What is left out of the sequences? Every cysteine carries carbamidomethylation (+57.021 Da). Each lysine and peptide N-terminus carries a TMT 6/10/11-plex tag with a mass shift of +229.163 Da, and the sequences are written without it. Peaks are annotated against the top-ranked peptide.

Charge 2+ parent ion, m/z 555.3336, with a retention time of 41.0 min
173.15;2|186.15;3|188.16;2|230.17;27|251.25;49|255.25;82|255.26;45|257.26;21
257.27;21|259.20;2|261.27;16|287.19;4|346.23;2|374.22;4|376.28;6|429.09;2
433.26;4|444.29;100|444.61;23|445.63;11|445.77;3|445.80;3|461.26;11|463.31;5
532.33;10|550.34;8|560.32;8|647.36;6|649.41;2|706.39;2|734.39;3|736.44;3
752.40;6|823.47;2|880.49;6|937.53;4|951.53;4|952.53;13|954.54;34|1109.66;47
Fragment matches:
230.17  whole tag
259.20  a1
287.19  b1
346.23  a2
374.22  b2
376.28  y1
433.26  a3
461.26  b3
463.31  y2
532.33  y3-H2O
550.34  y3
560.32  b4
647.36  b5
649.41  y4
706.39  a6
734.39  b6
736.44  y5
823.47  y6
1109.66  prec
Assignment: GSSVSSK
Match confidence: 90%
Calculated monoisotopic mass: 1108.6494 Da; Precursor error: +2.9 ppm; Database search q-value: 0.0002; Organism: Cyprinodon variegatus

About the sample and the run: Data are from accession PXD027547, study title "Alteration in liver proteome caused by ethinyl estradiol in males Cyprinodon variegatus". The sample was obtained from Cyprinodon variegatus. Conditions of this sample: run type: fraction series; material: liver; sex: male; TMT mix: 5 ethinyl estradiol 100 ng/L pools and 5 solvent control (DMSO) pools; time: 7 days exposure. Digestion was done with trypsin. Analysis was carried out on LTQ Orbitrap Elite.